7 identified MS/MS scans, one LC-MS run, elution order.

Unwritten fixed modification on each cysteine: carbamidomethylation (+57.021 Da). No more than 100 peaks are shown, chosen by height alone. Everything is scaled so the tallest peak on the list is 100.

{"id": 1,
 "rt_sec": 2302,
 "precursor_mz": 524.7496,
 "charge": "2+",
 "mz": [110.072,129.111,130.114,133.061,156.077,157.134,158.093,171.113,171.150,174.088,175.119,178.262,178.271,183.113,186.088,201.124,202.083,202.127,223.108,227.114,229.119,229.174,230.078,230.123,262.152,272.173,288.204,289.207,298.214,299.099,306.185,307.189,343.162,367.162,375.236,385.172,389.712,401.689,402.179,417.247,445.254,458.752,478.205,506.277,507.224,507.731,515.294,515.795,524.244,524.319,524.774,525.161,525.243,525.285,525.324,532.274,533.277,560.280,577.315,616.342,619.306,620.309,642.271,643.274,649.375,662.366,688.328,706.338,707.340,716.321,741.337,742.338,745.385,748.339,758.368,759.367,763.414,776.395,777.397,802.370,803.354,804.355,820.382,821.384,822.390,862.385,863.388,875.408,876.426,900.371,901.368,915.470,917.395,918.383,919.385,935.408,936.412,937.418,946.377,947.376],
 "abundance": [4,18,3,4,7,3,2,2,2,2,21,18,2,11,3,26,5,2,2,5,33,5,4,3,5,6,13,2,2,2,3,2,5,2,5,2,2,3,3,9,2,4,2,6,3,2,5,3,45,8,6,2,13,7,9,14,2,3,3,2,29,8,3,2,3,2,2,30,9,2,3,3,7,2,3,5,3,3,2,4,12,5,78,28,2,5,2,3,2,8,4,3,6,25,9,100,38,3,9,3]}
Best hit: IDNSSDELR
Est. probability: 0.99
Calculated monoisotopic mass: 1047.4833 Da
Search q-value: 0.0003
Taxon: Rhizobium etli
Neutral mass: 1047.485 Da
Peak annotations: {"158.09": "y1-NH3", "174.09": "internal-NS-CO", "175.12": "y1", "201.12": "a2", "202.08": "internal-NS", "202.13": "a2 isotope", "229.12": "b2", "230.08": "internal-DN", "230.12": "b2 isotope", "288.20": "y2", "289.21": "y2 isotope", "343.16": "b3", "401.69": "y7-H2O^2", "402.18": "y7-NH3^2", "417.25": "y3", "532.27": "y4", "533.28": "y4 isotope", "619.31": "y5", "620.31": "y5 isotope", "688.33": "y6-H2O", "706.34": "y6", "707.34": "y6 isotope", "802.37": "y7-H2O", "803.35": "y7-NH3", "804.36": "y7-NH3 isotope", "820.38": "y7", "821.38": "y7 isotope", "822.39": "y7 2nd isotope", "917.40": "y8-H2O", "918.38": "y8-NH3", "919.39": "y8-NH3 isotope", "935.41": "y8", "936.41": "y8 isotope", "937.42": "y8 2nd isotope"}

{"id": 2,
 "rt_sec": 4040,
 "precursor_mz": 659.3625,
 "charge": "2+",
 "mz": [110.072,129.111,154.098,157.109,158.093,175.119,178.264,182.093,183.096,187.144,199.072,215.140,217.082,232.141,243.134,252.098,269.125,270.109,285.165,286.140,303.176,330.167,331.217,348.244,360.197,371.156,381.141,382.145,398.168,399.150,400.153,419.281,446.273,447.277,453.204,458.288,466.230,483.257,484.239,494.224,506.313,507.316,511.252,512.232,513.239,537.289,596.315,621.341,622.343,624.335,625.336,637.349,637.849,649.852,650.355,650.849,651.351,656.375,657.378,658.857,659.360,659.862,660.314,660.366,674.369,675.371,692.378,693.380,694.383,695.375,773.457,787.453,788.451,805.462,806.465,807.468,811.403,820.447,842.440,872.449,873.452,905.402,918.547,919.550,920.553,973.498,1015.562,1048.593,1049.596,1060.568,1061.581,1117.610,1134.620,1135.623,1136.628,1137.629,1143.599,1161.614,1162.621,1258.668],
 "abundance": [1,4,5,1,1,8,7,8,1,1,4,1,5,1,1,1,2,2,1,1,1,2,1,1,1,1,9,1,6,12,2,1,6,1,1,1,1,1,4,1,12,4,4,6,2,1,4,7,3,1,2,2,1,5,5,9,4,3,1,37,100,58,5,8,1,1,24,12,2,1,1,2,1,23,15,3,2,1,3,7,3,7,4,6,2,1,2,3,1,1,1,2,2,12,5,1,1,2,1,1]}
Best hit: RTSAELVDTLGR
Est. probability: 0.90
Calculated monoisotopic mass: 1316.7048 Da
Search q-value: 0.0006
Taxon: Rhizobium etli
Neutral mass: 1316.710 Da
Peak annotations: {"157.11": "y1-H2O", "158.09": "y1-NH3", "175.12": "y1", "232.14": "y2", "446.27": "y4", "447.28": "y4 isotope", "650.85": "precursor-NH3^2", "651.35": "precursor-NH3^2 isotope", "659.36": "precursor^2", "659.86": "precursor^2 isotope", "660.37": "precursor^2 2nd isotope", "773.46": "y7", "872.45": "b8", "873.45": "b8 isotope", "973.50": "b9", "1060.57": "y10", "1143.60": "b11", "1161.61": "y11", "1162.62": "y11 isotope"}

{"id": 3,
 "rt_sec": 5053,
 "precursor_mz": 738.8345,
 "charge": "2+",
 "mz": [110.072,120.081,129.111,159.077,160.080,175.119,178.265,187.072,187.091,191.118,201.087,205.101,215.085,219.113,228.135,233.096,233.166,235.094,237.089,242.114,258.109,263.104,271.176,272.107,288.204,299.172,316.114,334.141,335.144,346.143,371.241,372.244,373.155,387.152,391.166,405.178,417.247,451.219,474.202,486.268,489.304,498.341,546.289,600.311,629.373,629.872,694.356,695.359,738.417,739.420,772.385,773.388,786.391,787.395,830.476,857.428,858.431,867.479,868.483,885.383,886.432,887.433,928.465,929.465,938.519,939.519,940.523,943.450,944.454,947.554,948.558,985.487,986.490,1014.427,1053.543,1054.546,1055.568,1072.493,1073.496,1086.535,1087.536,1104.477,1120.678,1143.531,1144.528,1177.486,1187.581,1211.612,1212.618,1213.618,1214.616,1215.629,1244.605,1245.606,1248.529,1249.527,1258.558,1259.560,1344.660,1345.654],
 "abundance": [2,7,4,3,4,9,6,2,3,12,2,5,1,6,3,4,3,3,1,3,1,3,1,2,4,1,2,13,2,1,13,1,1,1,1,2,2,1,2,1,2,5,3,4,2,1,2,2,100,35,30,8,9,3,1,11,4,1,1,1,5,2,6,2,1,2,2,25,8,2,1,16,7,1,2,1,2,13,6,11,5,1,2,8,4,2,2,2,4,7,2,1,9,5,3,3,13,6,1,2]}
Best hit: AFDAEGNPEEEIR
Est. probability: 0.99
Calculated monoisotopic mass: 1475.6529 Da
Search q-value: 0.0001
Taxon: Rhizobium etli
Neutral mass: 1475.654 Da
Peak annotations: {"120.08": "immonium F", "159.08": "internal-DA-CO", "175.12": "y1", "187.07": "internal-DA", "191.12": "a2", "201.09": "internal-AE", "219.11": "b2", "258.11": "internal-AEG", "263.10": "internal-FD", "271.18": "y2-NH3", "288.20": "y2", "316.11": "internal-DAE", "334.14": "b3", "335.14": "b3 isotope", "405.18": "b4", "417.25": "y3", "546.29": "y4", "772.39": "y6", "773.39": "y6 isotope", "886.43": "y7", "887.43": "y7 isotope", "943.45": "y8", "944.45": "y8 isotope", "1072.49": "y9", "1073.50": "y9 isotope", "1143.53": "y10", "1144.53": "y10 isotope", "1258.56": "y11", "1259.56": "y11 isotope"}

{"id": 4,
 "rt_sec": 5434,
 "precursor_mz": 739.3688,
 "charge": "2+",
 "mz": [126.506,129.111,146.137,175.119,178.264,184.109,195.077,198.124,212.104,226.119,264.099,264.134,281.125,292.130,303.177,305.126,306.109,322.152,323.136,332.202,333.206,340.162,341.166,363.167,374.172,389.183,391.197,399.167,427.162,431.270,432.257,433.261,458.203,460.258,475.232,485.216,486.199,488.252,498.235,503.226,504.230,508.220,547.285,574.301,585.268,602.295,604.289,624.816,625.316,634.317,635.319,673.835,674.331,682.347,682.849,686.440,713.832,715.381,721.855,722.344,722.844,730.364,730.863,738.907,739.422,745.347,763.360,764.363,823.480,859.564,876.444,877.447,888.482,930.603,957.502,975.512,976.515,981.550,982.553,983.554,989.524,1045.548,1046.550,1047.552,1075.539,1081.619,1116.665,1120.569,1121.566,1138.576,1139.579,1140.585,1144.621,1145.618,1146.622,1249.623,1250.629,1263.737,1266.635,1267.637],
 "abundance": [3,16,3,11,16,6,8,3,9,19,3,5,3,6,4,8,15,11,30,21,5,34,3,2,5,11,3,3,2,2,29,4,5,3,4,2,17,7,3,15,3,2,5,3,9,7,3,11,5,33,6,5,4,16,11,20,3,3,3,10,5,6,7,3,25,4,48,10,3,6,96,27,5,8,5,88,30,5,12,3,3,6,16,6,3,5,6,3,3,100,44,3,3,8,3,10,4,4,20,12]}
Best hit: NPQYVLESDGSIR
Est. probability: 0.99
Calculated monoisotopic mass: 1476.7209 Da
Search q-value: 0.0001
Neutral mass: 1476.723 Da
Peak annotations: {"175.12": "y1", "184.11": "a2", "195.08": "b2-NH3", "198.12": "internal-PQ-CO", "212.10": "b2", "226.12": "internal-PQ", "264.13": "internal-QY-CO", "292.13": "internal-QY", "322.15": "b3-H2O", "323.14": "b3-NH3", "340.16": "b3", "341.17": "b3 isotope", "389.18": "internal-PQY", "391.20": "internal-QYV", "432.26": "y4", "433.26": "y4 isotope", "475.23": "a4", "485.22": "b4-H2O", "486.20": "b4-NH3", "488.25": "internal-PQYV", "503.23": "b4", "504.23": "b4 isotope", "547.29": "y5", "574.30": "a5", "585.27": "b5-NH3", "602.30": "b5", "624.82": "y11-H2O^2", "625.32": "y11-H2O^2 isotope", "634.32": "y6", "635.32": "y6 isotope", "673.84": "y12-NH3^2", "674.33": "y12-NH3^2 isotope", "682.35": "y12^2", "682.85": "y12^2 isotope", "715.38": "b6", "730.36": "precursor-H2O^2", "730.86": "precursor-NH3^2", "745.35": "y7-H2O", "763.36": "y7", "764.36": "y7 isotope", "876.44": "y8", "877.45": "y8 isotope", "957.50": "y9-H2O", "975.51": "y9", "976.52": "y9 isotope", "1120.57": "y10-H2O", "1121.57": "y10-H2O isotope", "1138.58": "y10", "1139.58": "y10 isotope", "1140.59": "y10 2nd isotope", "1266.64": "y11", "1267.64": "y11 isotope"}

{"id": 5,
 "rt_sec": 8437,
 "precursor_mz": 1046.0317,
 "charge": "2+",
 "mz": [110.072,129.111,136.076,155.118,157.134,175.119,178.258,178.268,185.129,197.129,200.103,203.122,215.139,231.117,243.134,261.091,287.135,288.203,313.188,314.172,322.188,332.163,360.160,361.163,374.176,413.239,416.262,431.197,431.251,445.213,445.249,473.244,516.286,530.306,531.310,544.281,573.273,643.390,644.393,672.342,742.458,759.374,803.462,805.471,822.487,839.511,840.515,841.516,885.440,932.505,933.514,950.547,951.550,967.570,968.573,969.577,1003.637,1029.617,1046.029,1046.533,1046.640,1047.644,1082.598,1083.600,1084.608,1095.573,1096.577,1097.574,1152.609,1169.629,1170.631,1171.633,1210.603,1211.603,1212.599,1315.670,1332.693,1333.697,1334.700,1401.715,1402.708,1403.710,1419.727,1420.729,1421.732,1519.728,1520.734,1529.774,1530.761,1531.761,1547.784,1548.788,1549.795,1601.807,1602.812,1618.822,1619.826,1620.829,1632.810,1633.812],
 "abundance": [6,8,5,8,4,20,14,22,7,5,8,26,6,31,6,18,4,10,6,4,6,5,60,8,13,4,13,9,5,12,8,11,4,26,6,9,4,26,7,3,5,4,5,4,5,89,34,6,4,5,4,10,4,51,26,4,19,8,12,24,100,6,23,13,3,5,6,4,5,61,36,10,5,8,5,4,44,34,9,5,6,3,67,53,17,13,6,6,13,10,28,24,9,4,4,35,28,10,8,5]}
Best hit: VMEIAQSYSDQPVLNQLR
Est. probability: 0.99
Calculated monoisotopic mass: 2090.0466 Da
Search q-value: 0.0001
Taxon: Rhizobium etli
Neutral mass: 2090.049 Da
Peak annotations: {"136.08": "immonium Y", "175.12": "y1", "197.13": "internal-PV", "200.10": "internal-AQ", "203.12": "a2", "215.14": "internal-EI-CO", "231.12": "b2", "243.13": "internal-EI", "261.09": "internal-ME", "287.14": "internal-AQS", "288.20": "y2", "314.17": "internal-EIA", "332.16": "a3", "360.16": "b3", "361.16": "b3 isotope", "374.18": "internal-MEI", "416.26": "y3", "445.21": "internal-MEIA", "445.25": "a4", "473.24": "b4", "516.29": "a5", "530.31": "y4", "531.31": "y4 isotope", "544.28": "b5", "643.39": "y5", "644.39": "y5 isotope", "672.34": "b6", "742.46": "y6", "759.37": "b7", "822.49": "y7-NH3", "839.51": "y7", "840.52": "y7 isotope", "841.52": "y7 2nd isotope", "950.55": "y8-NH3", "951.55": "y8-NH3 isotope", "967.57": "y8", "968.57": "y8 isotope", "969.58": "y8 2nd isotope", "1046.03": "precursor^2", "1046.53": "precursor^2 isotope", "1082.60": "y9", "1083.60": "y9 isotope", "1084.61": "y9 2nd isotope", "1152.61": "y10-NH3", "1169.63": "y10", "1170.63": "y10 isotope", "1171.63": "y10 2nd isotope", "1315.67": "y11-NH3", "1332.69": "y11", "1333.70": "y11 isotope", "1334.70": "y11 2nd isotope", "1401.72": "y12-H2O", "1402.71": "y12-NH3", "1403.71": "y12-NH3 isotope", "1419.73": "y12", "1420.73": "y12 isotope", "1421.73": "y12 2nd isotope", "1529.77": "y13-H2O", "1530.76": "y13-NH3", "1531.76": "y13-NH3 isotope", "1547.78": "y13", "1548.79": "y13 isotope", "1549.80": "y13 2nd isotope", "1601.81": "y14-NH3", "1602.81": "y14-NH3 isotope", "1618.82": "y14", "1619.83": "y14 isotope", "1620.83": "y14 2nd isotope"}
Probable co-eluting peptide: LAAGFDVNHSETSSNDNYDYEETSVVLR/3 at m/z 1044.81, with b2 185.13, b4 313.19, y7 803.46, y8 932.51, y9 1095.57, y10 1210.60

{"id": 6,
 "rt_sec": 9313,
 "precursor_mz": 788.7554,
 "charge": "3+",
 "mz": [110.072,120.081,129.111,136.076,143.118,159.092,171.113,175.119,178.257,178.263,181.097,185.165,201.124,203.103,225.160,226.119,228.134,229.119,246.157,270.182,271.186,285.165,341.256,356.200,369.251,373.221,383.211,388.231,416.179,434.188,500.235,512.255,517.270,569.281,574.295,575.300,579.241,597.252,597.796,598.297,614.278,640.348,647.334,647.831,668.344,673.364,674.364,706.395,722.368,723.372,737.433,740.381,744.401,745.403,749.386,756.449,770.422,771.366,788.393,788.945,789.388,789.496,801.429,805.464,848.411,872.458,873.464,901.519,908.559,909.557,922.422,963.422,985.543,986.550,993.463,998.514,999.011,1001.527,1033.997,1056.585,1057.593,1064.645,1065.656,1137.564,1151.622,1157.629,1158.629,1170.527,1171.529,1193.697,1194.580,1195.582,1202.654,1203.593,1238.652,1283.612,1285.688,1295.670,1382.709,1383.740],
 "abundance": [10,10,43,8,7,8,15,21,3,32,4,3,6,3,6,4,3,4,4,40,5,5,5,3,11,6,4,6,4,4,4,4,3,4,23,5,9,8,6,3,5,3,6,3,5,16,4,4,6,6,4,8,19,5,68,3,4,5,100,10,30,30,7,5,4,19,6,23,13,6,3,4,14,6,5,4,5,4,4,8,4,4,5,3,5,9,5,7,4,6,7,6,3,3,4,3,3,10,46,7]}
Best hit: AVVVPTVSDNPQTALQAVGEAAAR
Est. probability: 0.99
Calculated monoisotopic mass: 2363.2445 Da
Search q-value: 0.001
Taxon: Rhizobium etli
Neutral mass: 2363.244 Da
Peak annotations: {"143.12": "a2", "171.11": "b2", "175.12": "y1", "228.13": "internal-AVG", "246.16": "y2", "270.18": "b3", "271.19": "b3 isotope", "341.26": "a4", "369.25": "b4", "388.23": "y4", "416.18": "internal-VSDN", "500.24": "internal-PTVSD", "517.27": "y5", "574.30": "y6", "575.30": "y6 isotope", "614.28": "internal-PTVSDN", "673.36": "y7", "674.36": "y7 isotope", "740.38": "y15-NH3^2", "744.40": "y8", "745.40": "y8 isotope", "872.46": "y9", "873.46": "y9 isotope", "985.54": "y10", "986.55": "y10 isotope", "998.51": "y20^2", "999.01": "y20^2 isotope", "1056.59": "y11", "1057.59": "y11 isotope", "1157.63": "y12", "1158.63": "y12 isotope", "1285.69": "y13"}

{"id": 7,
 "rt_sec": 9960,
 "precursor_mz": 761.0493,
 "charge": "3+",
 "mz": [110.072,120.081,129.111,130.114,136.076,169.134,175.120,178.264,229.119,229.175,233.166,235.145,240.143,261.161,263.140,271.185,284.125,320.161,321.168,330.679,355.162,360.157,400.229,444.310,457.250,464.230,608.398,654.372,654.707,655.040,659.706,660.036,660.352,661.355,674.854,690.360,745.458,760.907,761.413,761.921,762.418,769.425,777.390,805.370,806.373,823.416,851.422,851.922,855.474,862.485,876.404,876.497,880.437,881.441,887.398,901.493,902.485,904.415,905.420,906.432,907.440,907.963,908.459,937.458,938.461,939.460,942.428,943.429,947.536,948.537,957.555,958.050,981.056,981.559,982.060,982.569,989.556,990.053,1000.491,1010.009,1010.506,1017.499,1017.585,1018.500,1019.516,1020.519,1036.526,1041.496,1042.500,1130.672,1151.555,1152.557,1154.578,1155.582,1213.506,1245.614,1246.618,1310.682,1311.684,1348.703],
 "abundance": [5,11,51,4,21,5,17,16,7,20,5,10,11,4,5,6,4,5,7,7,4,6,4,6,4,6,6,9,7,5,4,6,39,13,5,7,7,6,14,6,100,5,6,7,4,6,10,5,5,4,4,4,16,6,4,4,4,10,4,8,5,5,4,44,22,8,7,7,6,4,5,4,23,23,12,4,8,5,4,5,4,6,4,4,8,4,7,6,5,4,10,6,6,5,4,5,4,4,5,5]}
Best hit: LFANDTAGGGILDVGGYPVSMAR
Est. probability: 0.99
Calculated monoisotopic mass: 2280.1209 Da
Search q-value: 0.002
Taxon: Rhizobium etli
Neutral mass: 2280.126 Da
Peak annotations: {"120.08": "immonium F", "136.08": "immonium Y", "175.12": "y1", "233.17": "a2", "261.16": "b2", "330.68": "y6^2", "464.23": "y4", "660.35": "y6", "661.36": "y6 isotope", "823.42": "y7", "880.44": "y8", "881.44": "y8 isotope", "887.40": "b10-NH3", "904.42": "b10", "905.42": "b10 isotope", "937.46": "y9", "938.46": "y9 isotope", "939.46": "y9 2nd isotope", "1017.50": "b11", "1018.50": "b11 isotope", "1036.53": "y10", "1151.56": "y11", "1152.56": "y11 isotope", "1245.61": "b13", "1246.62": "b13 isotope"}

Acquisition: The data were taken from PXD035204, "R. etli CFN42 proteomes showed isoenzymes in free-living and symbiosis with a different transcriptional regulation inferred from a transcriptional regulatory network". Sampled organism(s): Rhizobium etli CFN 42. The digestion used trypsin. The fragmentation method was HCD, and the measurements were made on LTQ.